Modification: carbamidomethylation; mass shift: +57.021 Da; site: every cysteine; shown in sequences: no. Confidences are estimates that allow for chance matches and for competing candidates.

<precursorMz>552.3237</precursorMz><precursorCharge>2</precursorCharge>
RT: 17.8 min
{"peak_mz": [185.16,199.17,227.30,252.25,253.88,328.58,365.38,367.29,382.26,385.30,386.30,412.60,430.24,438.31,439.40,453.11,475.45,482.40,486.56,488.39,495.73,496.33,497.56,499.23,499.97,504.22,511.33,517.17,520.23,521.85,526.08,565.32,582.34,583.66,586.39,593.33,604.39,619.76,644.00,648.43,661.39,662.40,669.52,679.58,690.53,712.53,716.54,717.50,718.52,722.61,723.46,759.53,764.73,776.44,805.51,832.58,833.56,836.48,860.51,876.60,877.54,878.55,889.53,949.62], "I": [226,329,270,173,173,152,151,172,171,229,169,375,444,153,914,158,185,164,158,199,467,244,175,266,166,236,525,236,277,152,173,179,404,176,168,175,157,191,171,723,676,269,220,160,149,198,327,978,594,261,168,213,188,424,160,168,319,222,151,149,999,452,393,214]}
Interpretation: LLTQHENIK[Label:13C(6)15N(2)]
Certainty: very high, 99%
Monoisotopic mass: 1102.6226 Da
Precursor mass error: +9.3 ppm
Share of listed intensity explained: 34%
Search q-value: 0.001
Protein match: Spectrin beta chain, non-erythrocytic 1 (Sptbn1, Q62261)
Order taken from the database: none
Peaks accounted for: 199.17 -> a2, 227.30 -> b2, 382.26 -> y3, 438.31 -> b4-H2O, 439.40 -> y7^2+, 495.73 -> y8^2+, 511.33 -> y4, 593.33 -> b5, 648.43 -> y5, 776.44 -> y6, 836.48 -> b7, 860.51 -> y7-NH3, 877.54 -> y7, 878.55 -> y7 M+1, 949.62 -> b8

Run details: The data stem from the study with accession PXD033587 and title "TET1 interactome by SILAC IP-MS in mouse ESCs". The specimen is from Mus musculus. Conditions of this sample: material: embryonic stem cells; silac mix: empty vector IP (light) vs Tet1 FLAG IP (heavy). Proteins were proteolysed with trypsin. The instrument in this experiment was LTQ Orbitrap Velos; ions were fragmented by CID. Fragments were measured at unit resolution, so match them within 0.5 m/z.